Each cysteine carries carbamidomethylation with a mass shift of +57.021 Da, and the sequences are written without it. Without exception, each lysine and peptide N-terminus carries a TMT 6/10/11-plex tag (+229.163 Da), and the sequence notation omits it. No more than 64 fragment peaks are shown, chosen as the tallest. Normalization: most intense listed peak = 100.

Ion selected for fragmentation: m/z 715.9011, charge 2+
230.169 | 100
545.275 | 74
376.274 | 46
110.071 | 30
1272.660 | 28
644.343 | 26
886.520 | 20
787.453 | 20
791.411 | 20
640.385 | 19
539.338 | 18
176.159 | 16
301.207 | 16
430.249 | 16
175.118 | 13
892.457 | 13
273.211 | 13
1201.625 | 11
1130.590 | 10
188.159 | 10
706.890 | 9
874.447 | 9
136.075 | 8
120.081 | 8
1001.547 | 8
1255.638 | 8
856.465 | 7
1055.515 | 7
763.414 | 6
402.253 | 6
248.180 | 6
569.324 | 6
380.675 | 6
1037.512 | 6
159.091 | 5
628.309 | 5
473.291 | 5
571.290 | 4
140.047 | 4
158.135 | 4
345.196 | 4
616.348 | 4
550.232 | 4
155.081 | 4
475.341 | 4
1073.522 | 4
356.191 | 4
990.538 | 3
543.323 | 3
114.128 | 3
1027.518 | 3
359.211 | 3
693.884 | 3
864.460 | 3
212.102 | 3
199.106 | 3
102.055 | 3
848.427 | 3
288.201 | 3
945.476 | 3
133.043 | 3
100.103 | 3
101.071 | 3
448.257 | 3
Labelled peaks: 376.274 -> y1 +K; 539.338 -> y2 +Y; 640.385 -> y3 +T; 787.453 -> y4 +F; 886.520 -> y5 +V; 1001.547 -> y6 +D; 1130.590 -> y7 +E; 301.207 -> b1 +A; 430.249 -> b2 +E; 545.275 -> b3 +D; 644.343 -> b4 +V; 791.411 -> b5 +F; 892.457 -> b6 +T; 1055.515 -> b7 +Y; 874.447 -> b6-18; 1037.512 -> b7-18; 273.211 -> a1; 402.253 -> a2; 616.348 -> a4; 763.414 -> a5; 864.460 -> a6; 706.890 -> p-18^2; 102.055 -> immonium E; 120.081 -> immonium F; 136.075 -> immonium Y; 230.169 -> whole tag
Rank 1: AEDVFTYK
Est. probability: 99%
Modified residues: only the fixed ones | Elemental formula: C61[13C]8H105N11[15N]2O19 | Precursor error: +1.2 ppm | Intensity explained: 67% | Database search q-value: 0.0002 | Organism: Nematostella vectensis

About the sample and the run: Sample source (organism): Nematostella vectensis. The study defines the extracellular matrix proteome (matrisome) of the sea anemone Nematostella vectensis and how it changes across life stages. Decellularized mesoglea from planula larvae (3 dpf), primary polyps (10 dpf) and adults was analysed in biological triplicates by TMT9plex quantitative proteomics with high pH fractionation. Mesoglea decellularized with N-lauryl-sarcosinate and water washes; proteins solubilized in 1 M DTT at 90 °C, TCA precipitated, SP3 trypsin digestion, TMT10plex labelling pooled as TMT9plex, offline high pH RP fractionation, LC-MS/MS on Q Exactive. The sample: material: decellularized mesoglea (extracellular matrix). Digest: trypsin. The mass spectrometer was Q Exactive.